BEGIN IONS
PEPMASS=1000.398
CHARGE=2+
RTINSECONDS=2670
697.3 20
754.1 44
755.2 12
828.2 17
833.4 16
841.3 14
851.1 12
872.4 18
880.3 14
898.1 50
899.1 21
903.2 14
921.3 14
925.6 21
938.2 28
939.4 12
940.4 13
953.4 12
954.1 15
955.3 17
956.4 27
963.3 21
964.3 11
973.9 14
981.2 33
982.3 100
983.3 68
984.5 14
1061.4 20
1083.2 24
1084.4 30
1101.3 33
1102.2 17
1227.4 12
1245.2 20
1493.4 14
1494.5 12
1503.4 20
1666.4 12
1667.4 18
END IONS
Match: GGGGGGYGSGGSSYGSGGGSYGSGGG [0.85]; alternatively none of these [0.15]
Modified residues: none | Monoisotopic mass: 1998.7576 Da | Bonds covered: 5 of 25 | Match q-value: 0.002 | Protein match: Keratin, type II cytoskeletal 1 (KRT1, P04264) | Taxon: Homo sapiens
Fragment ions:
ion	m/z
b(14)	1101.3
b(13)	938.2
b(14)-H2O	1083.2
b(20)	1503.4
b(14) M+1	1102.2
b(21)	1666.4
b(13) M+1	939.4
b(12)	851.1
b(16)-H2O	1227.4

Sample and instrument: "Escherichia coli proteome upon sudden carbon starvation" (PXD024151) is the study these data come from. The sample comes from Escherichia coli. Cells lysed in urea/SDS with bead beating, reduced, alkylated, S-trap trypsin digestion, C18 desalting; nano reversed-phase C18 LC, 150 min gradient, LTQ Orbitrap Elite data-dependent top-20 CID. Recorded for this sample: material: cells. Digest: trypsin. Fragment spectra were generated by CID and measured on LTQ Orbitrap Elite. The fragment scans are low resolution (about ±0.5 m/z).